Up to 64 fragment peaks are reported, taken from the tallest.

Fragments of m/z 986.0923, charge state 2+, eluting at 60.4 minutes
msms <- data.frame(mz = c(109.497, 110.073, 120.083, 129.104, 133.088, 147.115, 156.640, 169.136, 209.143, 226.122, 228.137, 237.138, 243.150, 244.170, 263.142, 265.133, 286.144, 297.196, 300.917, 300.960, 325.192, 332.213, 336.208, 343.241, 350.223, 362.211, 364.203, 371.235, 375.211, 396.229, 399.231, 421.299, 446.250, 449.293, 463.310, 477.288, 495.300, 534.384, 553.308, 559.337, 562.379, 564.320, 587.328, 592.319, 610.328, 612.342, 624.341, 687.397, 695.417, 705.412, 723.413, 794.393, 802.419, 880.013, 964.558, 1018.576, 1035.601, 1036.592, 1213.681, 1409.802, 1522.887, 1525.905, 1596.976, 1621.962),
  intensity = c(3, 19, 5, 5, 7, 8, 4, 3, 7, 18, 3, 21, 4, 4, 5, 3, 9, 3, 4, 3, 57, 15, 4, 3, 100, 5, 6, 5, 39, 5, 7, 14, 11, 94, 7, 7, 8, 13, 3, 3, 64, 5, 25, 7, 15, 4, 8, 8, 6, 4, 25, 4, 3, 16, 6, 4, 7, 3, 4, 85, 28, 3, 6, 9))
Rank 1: LVHVLPVNLALDQLAPMK (prob. 0.99)
Mods: none
Precursor error: +15.9 ppm
Matched intensity: 66%
Backbone bonds with an ion: 11 of 17
Source protein: Potassium-transporting ATPase KdpC subunit (kdpC, A0A1D2KLK2)
Residues: 174-191
Explained peaks:
- 110.073: Imm-H
- 129.104: y1-H2O
- 147.115: y1
- 209.143: int. VH-CO
- 228.137: int. NL
- 237.138: int. VH
- 332.213: b3-H2O
- 336.208: int. VHV
- 350.223: b3
- 375.211: y3
- 421.299: a4
- 446.250: y4
- 449.293: b4
- 495.300: int. PVNLA
- 534.384: a5
- 559.337: y5
- 562.379: b5
- 687.397: y6
- 705.412: y13++
- 802.419: y7
- 880.013: y16++
- 1213.681: y11
- 1409.802: y13
- 1522.887: y14
- 1596.976: b15
- 1621.962: y15

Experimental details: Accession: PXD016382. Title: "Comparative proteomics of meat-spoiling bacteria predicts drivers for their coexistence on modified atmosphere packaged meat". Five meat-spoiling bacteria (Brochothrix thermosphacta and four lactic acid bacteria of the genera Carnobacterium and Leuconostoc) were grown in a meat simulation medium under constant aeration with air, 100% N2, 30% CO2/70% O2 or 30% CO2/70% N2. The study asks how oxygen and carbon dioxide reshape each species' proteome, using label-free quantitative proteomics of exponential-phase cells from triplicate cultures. Sample details: material: bacterial cells; medium: meat simulation medium; time: exponential growth phase. Enzyme used for proteolysis: trypsin. The mass spectrometer used was Q Exactive HF-X, with HCD as the fragmentation method.